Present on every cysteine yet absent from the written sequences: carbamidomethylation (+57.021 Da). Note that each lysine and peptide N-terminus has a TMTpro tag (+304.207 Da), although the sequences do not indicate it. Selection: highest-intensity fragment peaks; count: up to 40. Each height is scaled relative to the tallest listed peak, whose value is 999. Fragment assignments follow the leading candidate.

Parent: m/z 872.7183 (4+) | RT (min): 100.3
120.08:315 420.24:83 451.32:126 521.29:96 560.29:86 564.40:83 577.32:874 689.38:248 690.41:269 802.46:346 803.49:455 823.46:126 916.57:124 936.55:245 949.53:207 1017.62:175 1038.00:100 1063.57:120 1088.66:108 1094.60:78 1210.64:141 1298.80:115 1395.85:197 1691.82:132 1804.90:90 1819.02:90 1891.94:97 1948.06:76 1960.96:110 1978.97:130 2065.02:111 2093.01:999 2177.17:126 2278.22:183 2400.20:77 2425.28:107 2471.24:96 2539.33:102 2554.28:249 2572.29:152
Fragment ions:
y5 577.32
y6 +I 690.41
y7 +L 803.49
y8 +I 916.57
y9 +T 1017.62
y10 +A 1088.66
y12 +PL 1298.80
y13 +P 1395.85
y18 1948.06
y20 +TQ 2177.17
y21 +T 2278.22
y22 +F 2425.28
y23 +N 2539.33
b1 +D 420.24
b2 +T 521.29
b4 +PA 689.38
b5 +L 802.46
b6 +F 949.53
b7 +N 1063.57
b8 +F 1210.64
b12 1691.82
b13 +L 1804.90
b14 +S 1891.94
b15 +S 1978.97
b16 +N 2093.01
b19 +PPL 2400.20
b20 +A 2471.24
b21 +T 2572.29
y5-NH3 560.29
b15-H2O 1960.96
b21-H2O 2554.28
a16 2065.02
imm F 120.08
Sequence: DTPALFNFTTQELSSNPPLATILIPPHAR with a sodium ion in place of a proton (+21.982 Da); the site is not settled, 90%
From protein: Glycogen synthase kinase-3 beta (Gsk3b, P18266)

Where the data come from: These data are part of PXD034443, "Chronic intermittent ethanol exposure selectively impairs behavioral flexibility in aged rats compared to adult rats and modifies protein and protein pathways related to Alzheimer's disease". Origin (species): Rattus norvegicus. The enzyme used for digestion was trypsin. The mass spectrometer was Q Exactive HF.